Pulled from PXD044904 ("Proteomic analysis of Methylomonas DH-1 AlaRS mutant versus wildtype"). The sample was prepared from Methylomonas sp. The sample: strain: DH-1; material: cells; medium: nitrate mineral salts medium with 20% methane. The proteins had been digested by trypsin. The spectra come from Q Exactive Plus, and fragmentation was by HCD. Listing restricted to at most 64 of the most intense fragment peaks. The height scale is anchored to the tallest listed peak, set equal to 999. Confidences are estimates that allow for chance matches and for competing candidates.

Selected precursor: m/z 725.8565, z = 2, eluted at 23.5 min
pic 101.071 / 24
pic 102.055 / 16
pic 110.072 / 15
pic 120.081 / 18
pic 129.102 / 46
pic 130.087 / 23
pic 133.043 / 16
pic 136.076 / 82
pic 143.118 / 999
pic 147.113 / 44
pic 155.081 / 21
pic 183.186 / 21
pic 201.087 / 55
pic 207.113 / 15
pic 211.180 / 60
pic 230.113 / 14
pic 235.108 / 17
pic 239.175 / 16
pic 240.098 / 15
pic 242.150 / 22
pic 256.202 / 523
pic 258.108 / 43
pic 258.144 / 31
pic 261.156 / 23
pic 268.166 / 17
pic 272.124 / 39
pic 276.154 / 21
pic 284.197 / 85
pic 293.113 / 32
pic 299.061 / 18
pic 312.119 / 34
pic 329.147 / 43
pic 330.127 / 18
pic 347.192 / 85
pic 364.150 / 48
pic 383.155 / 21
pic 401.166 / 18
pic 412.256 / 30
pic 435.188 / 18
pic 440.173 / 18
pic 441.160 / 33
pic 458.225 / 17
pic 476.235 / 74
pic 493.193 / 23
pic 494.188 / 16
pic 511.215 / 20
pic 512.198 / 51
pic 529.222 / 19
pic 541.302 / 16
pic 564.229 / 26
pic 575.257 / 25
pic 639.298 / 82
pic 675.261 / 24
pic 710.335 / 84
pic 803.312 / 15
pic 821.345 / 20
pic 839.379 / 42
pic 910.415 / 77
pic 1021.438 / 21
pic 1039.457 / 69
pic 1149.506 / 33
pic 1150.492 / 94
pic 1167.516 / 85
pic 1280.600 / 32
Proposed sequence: [+57.0215]-IIQEAEAYEAEK
Certainty: 85%
Runners-up: none
Modifications: carbamidomethylation on the N-terminus | Molecular formula: C63H99N15O24 | Monoisotopic mass: 1449.6987 Da | Precursor error: -0.2 ppm | Matched intensity: 87% | Backbone bonds with an ion: 11 of 11 | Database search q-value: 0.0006 | Order not shown by the fragments: none
What each peak is:
pic 101.071 / 24 immonium Q
pic 102.055 / 16 immonium E
pic 110.072 / 15 ?
pic 120.081 / 18 ?
pic 129.102 / 46 y1-H2O
pic 130.087 / 23 y1-NH3
pic 133.043 / 16 ?
pic 136.076 / 82 immonium Y
pic 143.118 / 999 a1
pic 147.113 / 44 y1
pic 155.081 / 21 ?
pic 183.186 / 21 ?
pic 201.087 / 55 int EA
pic 207.113 / 15 int AY-CO
pic 211.180 / 60 ?
pic 230.113 / 14 int QE-CO
pic 235.108 / 17 int AY
pic 239.175 / 16 ?
pic 240.098 / 15 int QE-H2O
pic 242.150 / 22 int IQ
pic 256.202 / 523 a2
pic 258.108 / 43 int QE
pic 258.144 / 31 y2-H2O
pic 261.156 / 23 ?
pic 268.166 / 17 ?
pic 272.124 / 39 int AEA
pic 276.154 / 21 y2
pic 284.197 / 85 b2
pic 293.113 / 32 int YE
pic 299.061 / 18 ?
pic 312.119 / 34 int EAE-H2O
pic 329.147 / 43 int QEA
pic 330.127 / 18 int EAE
pic 347.192 / 85 y3
pic 364.150 / 48 int EAY
pic 383.155 / 21 ?
pic 401.166 / 18 int EAEA
pic 412.256 / 30 b3
pic 435.188 / 18 int AEAY
pic 440.173 / 18 ?
pic 441.160 / 33 ?
pic 458.225 / 17 y4-H2O
pic 476.235 / 74 y4
pic 493.193 / 23 int EAYE
pic 494.188 / 16 ?
pic 511.215 / 20 ?
pic 512.198 / 51 ?
pic 529.222 / 19 ?
pic 541.302 / 16 b4
pic 564.229 / 26 ?
pic 575.257 / 25 y10-H2O^2
pic 639.298 / 82 y5
pic 675.261 / 24 ?
pic 710.335 / 84 y6
pic 803.312 / 15 ?
pic 821.345 / 20 ?
pic 839.379 / 42 y7
pic 910.415 / 77 y8
pic 1021.438 / 21 y9-H2O
pic 1039.457 / 69 y9
pic 1149.506 / 33 y10-H2O
pic 1150.492 / 94 y10-NH3
pic 1167.516 / 85 y10
pic 1280.600 / 32 y11